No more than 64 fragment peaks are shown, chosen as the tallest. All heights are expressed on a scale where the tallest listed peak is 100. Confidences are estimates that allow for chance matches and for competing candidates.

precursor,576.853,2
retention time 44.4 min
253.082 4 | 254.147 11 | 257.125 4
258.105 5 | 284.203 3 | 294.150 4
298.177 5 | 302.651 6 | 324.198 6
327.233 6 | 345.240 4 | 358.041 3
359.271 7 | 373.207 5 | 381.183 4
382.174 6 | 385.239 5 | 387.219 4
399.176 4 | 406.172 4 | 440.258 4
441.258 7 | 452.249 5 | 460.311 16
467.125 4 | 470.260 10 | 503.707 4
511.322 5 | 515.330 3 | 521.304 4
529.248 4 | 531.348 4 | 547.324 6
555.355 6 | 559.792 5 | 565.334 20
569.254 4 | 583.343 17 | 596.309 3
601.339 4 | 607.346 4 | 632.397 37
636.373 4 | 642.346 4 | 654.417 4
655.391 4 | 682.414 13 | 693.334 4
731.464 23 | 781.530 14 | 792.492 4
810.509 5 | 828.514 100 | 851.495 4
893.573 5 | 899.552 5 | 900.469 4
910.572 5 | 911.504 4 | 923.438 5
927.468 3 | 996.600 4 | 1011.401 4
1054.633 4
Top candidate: VGPAPVTATLVK - 0.99
Theoretical neutral mass: 1151.6914 Da
Share of listed intensity explained: 50%
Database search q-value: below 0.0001
Precursor neutral mass: 1151.691 Da
Order taken from the database: V1-G2, T9-K12
Peak annotations: 254.147 b3, 298.177 internal PVT, 373.207 internal VTAT, 387.219 internal TATL, 460.311 y4, 470.260 internal PVTAT, 521.304 b6, 531.348 y5, 583.343 internal PVTATL, 632.397 y6, 731.464 y7, 810.509 y8-H2O, 828.514 y8, 899.552 y9, 996.600 y10

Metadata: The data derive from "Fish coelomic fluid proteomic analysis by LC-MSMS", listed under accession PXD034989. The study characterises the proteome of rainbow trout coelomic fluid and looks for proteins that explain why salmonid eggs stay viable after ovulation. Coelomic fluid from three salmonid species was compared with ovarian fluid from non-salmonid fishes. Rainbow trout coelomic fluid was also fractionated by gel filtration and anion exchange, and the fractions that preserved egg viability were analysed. For digestion, trypsin was used. What were the spectra measured on? timsTOF Pro.